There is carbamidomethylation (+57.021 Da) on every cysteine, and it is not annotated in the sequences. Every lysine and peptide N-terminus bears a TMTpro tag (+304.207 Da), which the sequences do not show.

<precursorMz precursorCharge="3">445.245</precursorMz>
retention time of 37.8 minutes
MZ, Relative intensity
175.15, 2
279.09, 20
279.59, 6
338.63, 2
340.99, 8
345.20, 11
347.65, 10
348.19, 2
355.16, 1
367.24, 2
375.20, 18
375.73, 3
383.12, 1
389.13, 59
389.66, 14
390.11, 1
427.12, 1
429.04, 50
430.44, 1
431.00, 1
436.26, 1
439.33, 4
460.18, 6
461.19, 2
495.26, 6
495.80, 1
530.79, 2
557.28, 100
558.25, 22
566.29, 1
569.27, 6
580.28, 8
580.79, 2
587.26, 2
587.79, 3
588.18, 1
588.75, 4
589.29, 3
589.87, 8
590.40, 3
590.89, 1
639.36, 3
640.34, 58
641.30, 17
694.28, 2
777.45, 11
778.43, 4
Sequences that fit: {"TYAHPDAVR": "99%"}
Formula: C53[13C]7H93N15[15N]2O17; Calculated mass: 1332.7111 Da; Backbone bonds with an ion: 7 of 8; Protein match: Putative penicillin acylase (KY5_1558c, A0A291Q500); Position in protein: 781-789; Organism: Streptomyces formicae; Stretches of unproven order: T1-Y2
Peak labels: y5 = 557.28, b4^2 = 389.13, b3 = 640.34, b5-H2O^2 = 429.04, y5 13C = 558.25, y5^2 = 279.09, b3 13C = 641.30, y3 = 345.20, b4 = 777.45, y6^2 = 347.65, b8^2 = 580.28, b6^2 = 495.26, y4 = 460.18, b2 = 569.27, b4 13C = 778.43, b7^2 = 530.79, y6-H2O^2 = 338.63, y4 13C = 461.19

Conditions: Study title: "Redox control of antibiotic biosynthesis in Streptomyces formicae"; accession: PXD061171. Sample from Streptomyces formicae. The sample: material: whole-cell biomass; medium: SFM agar; time: 5 days growth. The protein sample was treated with trypsin for digestion. Instrument and fragmentation method: Orbitrap Eclipse, CID. Fragment m/z values are accurate only to about 0.5.